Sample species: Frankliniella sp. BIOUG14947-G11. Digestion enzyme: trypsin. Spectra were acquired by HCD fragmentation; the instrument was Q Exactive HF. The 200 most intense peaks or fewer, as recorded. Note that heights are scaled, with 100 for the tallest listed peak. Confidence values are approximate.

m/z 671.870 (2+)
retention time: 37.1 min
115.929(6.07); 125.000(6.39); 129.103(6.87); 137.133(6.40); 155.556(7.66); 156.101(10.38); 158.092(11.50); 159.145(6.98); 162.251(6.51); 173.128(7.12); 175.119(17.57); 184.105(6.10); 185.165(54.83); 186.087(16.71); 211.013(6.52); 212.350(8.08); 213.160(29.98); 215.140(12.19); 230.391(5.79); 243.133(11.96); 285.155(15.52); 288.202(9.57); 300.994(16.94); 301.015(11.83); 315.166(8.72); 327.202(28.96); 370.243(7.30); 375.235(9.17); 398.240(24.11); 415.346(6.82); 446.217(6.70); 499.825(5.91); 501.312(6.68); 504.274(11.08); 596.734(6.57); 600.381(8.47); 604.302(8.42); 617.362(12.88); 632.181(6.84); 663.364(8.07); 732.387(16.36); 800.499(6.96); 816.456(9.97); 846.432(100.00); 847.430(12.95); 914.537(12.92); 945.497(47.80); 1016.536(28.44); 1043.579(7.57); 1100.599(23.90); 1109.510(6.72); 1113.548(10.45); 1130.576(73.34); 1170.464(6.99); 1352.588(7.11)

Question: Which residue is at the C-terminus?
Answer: It is arginine (R).

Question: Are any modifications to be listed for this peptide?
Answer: Yes, the peptide carries lactylation on K10.

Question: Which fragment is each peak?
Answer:
- y1, 175.119
- y2, 375.235
- y3, 504.274
- y4, 617.362
- y5, 732.387
- y6, 846.432
- y7, 945.497
- y8, 1016.536
- y9, 1130.576
- b2, 213.160
- b3, 327.202
- b4, 398.240
- y1-NH3, 158.092
- y9-NH3, 1113.548
- a2, 185.165
- a4, 370.243
- NA internal, 186.087
- IE-CO internal, 215.140
- IE internal, 243.133
- VNA internal, 285.155
- y6 isotope, 847.430

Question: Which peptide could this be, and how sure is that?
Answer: LVNAVNDIEK[Lactyl]R
Probability correct: 0.90

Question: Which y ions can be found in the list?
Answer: y1, y2, y3, y4, y5, y6, y7, y8 and y9.

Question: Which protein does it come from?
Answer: arginine kinase (LOC113213340, A0A9C6WRU5, Frankliniella occidentalis), residues 274 to 284; the same sequence is also encoded elsewhere (other genes: 1).

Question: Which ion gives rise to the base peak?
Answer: The ion y6 accounts for m/z 846.432: the last 6 residues (NDIEKR), charge 1+.

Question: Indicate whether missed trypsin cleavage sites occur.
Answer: None were missed.